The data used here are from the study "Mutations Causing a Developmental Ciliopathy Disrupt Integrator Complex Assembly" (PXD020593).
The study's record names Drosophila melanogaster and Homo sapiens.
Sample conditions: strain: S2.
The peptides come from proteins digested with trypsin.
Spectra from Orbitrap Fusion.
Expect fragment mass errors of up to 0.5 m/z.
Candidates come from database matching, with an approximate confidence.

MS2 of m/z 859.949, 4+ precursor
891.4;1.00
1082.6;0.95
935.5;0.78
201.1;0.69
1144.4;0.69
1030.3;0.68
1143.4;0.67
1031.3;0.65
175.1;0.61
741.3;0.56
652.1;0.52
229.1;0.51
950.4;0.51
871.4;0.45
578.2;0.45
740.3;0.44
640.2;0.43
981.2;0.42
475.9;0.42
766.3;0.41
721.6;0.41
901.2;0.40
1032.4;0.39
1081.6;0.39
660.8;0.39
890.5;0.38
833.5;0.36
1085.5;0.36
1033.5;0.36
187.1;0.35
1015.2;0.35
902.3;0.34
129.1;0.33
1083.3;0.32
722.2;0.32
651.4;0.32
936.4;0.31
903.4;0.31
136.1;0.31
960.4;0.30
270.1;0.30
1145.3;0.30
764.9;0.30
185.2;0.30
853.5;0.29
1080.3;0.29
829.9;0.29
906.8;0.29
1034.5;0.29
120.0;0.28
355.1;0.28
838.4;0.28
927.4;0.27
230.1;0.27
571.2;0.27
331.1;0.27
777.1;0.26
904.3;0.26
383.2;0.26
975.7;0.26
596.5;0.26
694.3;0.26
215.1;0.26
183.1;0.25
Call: THAC(cam)QPQQMATTEAHIPTLLGVTPLGPTPLQK (fairly confident)
Modifications: carbamidomethylation on C4
Protein: CCR4-NOT transcription complex subunit 3 (Not3, Q7K126)
Species: Drosophila melanogaster
Neutral mass: 3435.767 Da
What each peak is:
120.0 b2++
129.1 y1-H2O
740.3 y7
829.9 b23+++
853.5 y8
950.4 y9
1144.4 b21++